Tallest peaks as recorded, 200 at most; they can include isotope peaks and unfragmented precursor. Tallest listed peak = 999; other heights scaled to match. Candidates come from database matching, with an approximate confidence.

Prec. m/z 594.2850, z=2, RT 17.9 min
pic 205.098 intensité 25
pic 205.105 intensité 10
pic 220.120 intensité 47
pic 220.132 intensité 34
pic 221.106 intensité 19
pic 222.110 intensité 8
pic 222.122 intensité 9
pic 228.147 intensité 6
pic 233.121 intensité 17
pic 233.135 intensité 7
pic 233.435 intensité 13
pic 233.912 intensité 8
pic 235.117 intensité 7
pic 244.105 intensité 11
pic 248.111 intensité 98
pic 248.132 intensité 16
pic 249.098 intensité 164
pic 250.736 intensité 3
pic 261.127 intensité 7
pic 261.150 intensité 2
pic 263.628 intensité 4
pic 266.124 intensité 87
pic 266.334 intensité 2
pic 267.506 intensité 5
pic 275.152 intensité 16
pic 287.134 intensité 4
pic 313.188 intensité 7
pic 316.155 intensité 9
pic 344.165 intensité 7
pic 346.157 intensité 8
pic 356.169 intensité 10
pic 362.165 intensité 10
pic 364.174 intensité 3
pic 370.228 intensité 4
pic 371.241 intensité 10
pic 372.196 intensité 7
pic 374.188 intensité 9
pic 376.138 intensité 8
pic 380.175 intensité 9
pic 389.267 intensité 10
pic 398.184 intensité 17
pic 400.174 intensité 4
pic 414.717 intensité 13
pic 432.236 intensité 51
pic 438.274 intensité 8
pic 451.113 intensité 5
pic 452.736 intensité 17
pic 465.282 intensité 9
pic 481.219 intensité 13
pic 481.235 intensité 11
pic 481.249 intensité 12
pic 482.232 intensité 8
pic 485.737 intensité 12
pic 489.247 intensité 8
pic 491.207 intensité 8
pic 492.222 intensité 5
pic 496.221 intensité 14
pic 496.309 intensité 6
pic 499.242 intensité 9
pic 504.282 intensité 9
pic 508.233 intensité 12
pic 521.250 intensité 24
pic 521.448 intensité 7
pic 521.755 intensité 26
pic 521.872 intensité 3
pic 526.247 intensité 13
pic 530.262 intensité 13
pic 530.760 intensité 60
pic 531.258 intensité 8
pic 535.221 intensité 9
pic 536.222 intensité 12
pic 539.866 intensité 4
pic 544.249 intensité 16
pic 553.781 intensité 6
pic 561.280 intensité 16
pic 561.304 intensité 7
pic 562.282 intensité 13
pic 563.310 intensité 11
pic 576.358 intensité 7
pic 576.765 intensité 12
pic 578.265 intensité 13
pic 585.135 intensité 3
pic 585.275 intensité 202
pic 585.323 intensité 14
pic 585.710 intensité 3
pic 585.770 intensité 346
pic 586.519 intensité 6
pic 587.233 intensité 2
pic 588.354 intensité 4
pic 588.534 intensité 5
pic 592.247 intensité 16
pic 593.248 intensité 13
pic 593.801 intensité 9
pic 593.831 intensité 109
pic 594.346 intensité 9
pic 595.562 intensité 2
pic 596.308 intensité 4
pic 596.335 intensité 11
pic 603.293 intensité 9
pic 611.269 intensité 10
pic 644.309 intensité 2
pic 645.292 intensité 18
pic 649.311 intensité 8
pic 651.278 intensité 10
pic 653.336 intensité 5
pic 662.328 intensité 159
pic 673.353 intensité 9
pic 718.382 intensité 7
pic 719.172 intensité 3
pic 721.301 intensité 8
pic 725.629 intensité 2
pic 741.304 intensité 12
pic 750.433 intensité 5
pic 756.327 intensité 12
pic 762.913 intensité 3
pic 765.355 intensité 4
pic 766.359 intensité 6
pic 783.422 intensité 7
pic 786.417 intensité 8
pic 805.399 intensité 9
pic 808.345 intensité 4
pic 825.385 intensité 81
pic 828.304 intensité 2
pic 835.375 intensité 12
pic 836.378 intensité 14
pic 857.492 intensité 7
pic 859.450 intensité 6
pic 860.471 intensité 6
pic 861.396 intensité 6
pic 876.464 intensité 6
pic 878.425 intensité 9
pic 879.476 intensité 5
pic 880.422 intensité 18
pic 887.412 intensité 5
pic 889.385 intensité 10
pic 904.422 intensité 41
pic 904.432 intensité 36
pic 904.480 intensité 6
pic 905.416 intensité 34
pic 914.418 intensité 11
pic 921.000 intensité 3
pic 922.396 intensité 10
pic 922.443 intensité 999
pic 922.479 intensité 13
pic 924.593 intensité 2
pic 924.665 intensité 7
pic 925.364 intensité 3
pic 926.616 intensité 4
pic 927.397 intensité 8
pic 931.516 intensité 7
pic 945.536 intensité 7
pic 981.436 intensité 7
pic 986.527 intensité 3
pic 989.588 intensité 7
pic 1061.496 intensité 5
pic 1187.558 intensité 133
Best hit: QHPYTEWAR (99%)
Mods: none
Formula: C54H74N16O15
Monoisotopic mass: 1186.5520 Da
Cleavages seen: 6 of 8
Protein: Outer membrane protein assembly factor BamD (comL, Q57C87)
Organism: Brucella abortus
What each peak is: y2-H2O+ = 228.147, internal HP = 235.117, b2-H2O+ = 248.111, b2-NH3+ = 249.098, b4++ = 263.628, b2+ = 266.124, b3-NH3+ = 346.157, internal HPY = 398.184, y3+ = 432.236, b4-H2O+ = 508.233, y8-H2O++ = 521.250, y8-H2O++ 13C = 521.755, b4+ = 526.247, y8++ = 530.262, y4-NH3+ = 544.249, y4+ = 561.280, precursor-H2O++ = 585.275, precursor-NH3++ = 585.770, y5-H2O+ = 644.309, y5-NH3+ = 645.292, y5+ = 662.328, b6+ = 756.327, y6+ = 825.385, y7-H2O+ = 904.432, y7+ = 922.443, precursor+ = 1187.558

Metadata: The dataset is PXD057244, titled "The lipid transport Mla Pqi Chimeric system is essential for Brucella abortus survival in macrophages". The biological source of the sample is Brucella abortus. Experimental condition: material: cell lysate; extract: Strep-tag affinity pull-down of MpcA (MagStrep XT beads). Protease used: trypsin. The instrument was timsTOF Pro.